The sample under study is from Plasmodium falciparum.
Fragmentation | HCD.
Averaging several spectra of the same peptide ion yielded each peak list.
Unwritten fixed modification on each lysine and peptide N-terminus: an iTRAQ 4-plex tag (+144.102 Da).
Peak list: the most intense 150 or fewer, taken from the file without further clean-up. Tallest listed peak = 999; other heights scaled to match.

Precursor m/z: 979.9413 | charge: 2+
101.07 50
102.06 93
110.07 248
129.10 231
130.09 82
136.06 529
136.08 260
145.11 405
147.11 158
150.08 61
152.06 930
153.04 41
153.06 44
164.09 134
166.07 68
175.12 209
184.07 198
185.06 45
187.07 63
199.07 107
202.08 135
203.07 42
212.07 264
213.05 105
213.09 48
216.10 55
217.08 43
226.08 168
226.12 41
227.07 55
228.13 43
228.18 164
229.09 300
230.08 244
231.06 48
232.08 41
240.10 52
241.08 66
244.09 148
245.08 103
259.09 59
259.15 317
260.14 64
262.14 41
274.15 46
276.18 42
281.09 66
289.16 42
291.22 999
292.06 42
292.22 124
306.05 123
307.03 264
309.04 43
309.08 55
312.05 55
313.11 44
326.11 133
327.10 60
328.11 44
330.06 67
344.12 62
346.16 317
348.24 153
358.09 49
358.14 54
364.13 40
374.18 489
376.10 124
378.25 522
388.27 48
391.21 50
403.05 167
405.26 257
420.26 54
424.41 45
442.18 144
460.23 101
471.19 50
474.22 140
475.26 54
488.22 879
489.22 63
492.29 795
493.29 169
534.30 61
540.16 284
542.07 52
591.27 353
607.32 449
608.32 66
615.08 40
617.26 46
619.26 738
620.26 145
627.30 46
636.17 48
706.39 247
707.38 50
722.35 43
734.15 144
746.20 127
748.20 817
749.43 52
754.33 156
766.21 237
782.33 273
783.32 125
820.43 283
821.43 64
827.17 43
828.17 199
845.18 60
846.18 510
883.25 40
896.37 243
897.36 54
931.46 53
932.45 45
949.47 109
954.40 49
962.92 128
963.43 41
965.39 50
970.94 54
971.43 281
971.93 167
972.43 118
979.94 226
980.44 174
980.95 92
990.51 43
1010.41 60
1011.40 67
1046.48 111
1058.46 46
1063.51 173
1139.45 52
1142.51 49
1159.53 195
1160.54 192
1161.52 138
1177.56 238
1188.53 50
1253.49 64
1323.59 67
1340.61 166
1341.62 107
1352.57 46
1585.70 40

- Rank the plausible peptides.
  NDNMYNNENVDNSK
Probability: 99%

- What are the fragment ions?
  102.06 [imm E], 136.08 [imm Y], 145.11 [tag ion], 184.07 [internal-NS-H2O], 202.08 [internal-NS], 216.10 [internal-NE-CO], 226.08 [internal-NE-H2O], 229.09 [internal-NN], 230.08 [internal-DN], 244.09 [internal-NE], 259.15 [b1], 291.22 [y1], 292.22 [y1 isotope], 358.14 [internal-NNE], 374.18 [b2], 378.25 [y2], 460.23 [a3], 471.19 [b3-NH3], 475.26 [y3-NH3], 488.22 [b3], 489.22 [b3 isotope], 492.29 [y3], 493.29 [y3 isotope], 591.27 [a4], 607.32 [y4], 608.32 [y4 isotope], 619.26 [b4], 620.26 [b4 isotope], 706.39 [y5], 707.38 [y5 isotope], 754.33 [a5], 782.33 [b5], 783.32 [b5 isotope], 820.43 [y6], 821.43 [y6 isotope], 896.37 [b6], 897.36 [b6 isotope], 931.46 [y7-H2O], 932.45 [y7-NH3], 949.47 [y7], 970.94 [prec-H2O++], 971.43 [prec-NH3++], 971.93 [prec-NH3++ isotope], 972.43 [prec-NH3++ 2nd isotope], 979.94 [prec++], 980.44 [prec++ isotope], 980.95 [prec++ 2nd isotope], 1010.41 [b7], 1011.40 [b7 isotope], 1046.48 [y8-NH3], 1063.51 [y8], 1139.45 [b8], 1177.56 [y9], 1253.49 [b9], 1323.59 [y10-NH3], 1340.61 [y10], 1341.62 [y10 isotope], 1352.57 [b10], 1585.70 [y12]

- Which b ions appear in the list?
  b1, b2, b3, b4, b5, b6, b7, b8, b9 and b10.